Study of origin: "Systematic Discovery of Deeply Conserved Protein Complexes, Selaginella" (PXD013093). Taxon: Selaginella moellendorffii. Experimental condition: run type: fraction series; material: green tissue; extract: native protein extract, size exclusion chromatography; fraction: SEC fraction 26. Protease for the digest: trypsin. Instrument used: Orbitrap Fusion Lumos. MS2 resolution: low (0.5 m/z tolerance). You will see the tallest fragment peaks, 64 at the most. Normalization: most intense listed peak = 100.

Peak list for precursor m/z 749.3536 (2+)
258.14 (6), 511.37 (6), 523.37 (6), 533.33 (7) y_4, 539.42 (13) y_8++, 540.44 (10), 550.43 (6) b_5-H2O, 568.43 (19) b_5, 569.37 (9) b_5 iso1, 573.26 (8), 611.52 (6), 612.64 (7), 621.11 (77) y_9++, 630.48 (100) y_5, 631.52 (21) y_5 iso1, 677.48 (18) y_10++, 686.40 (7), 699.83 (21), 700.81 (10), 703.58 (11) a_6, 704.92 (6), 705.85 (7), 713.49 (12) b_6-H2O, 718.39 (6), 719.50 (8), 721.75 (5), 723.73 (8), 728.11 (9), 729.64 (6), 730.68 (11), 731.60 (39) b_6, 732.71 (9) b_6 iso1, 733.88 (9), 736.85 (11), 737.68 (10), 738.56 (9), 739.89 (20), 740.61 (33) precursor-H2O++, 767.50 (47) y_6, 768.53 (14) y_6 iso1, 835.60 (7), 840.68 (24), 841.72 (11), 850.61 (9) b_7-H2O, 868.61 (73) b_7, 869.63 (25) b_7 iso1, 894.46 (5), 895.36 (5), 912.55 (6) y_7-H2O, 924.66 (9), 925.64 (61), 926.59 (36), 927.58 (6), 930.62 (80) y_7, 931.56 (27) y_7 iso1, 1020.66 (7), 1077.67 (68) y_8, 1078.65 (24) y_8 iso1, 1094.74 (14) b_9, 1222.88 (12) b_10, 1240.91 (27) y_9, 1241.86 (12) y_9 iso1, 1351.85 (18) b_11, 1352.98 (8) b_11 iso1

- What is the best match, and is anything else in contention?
  SGIYFYHPEQEK
Estimated confidence: secure, 99%